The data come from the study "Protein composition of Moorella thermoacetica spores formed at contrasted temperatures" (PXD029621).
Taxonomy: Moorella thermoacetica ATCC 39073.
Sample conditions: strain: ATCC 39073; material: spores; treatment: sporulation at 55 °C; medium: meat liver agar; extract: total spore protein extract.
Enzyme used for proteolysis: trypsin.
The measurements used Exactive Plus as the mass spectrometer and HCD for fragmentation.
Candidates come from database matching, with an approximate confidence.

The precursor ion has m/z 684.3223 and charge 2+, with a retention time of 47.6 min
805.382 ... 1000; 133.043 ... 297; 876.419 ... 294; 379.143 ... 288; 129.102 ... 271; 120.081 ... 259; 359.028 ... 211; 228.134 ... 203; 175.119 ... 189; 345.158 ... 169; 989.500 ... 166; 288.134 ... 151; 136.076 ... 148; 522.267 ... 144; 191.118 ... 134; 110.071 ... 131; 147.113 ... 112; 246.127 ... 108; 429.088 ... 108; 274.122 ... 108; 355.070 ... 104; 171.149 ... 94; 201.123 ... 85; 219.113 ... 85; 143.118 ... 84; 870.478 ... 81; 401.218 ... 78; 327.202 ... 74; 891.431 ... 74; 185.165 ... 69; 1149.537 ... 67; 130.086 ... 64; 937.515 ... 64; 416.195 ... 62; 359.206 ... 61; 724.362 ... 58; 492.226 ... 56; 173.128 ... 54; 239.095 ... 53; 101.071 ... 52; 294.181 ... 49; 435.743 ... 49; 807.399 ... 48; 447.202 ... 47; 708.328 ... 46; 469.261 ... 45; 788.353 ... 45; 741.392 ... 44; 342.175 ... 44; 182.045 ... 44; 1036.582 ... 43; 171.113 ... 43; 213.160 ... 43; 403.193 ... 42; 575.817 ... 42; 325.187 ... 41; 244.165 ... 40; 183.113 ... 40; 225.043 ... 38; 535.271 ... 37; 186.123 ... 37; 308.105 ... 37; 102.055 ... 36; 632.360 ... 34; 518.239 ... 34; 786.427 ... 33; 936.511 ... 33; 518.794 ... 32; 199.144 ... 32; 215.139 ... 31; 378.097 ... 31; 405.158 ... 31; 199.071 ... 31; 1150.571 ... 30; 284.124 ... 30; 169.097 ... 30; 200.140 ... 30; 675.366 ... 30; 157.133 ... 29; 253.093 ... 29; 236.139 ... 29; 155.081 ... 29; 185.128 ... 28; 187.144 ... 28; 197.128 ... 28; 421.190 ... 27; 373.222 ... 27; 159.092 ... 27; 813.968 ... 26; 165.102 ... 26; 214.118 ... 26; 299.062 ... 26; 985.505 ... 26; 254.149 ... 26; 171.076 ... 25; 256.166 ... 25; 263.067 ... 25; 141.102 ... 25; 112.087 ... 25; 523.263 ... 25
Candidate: AFC(cam)LAPGEYPSR
Chance of being right: 99%
Competing matches: none
Modified residues: carbamidomethylation on C3
Chemical formula: C61H90N16O18S
Mass error: -2.9 ppm
Intensity explained: 46%
Observed mass: 1366.630 Da
Ion assignments:
y7 805.382
immonium C(cam) 133.043
y8 876.419
b3 379.143
immonium F 120.081
y1 175.119
int. C(cam)LA 345.158
y9 989.500
immonium Y 136.076
y4 522.267
a2 191.118
b2 219.113
y10 1149.537
y3 359.206
b4 492.226
y6 708.328
y7-NH3 788.353
y3-NH3 342.175
y7^2 403.193
immonium E 102.055
int. PGE 284.124
int. FC(cam)L 421.190
immonium R-NH3 112.087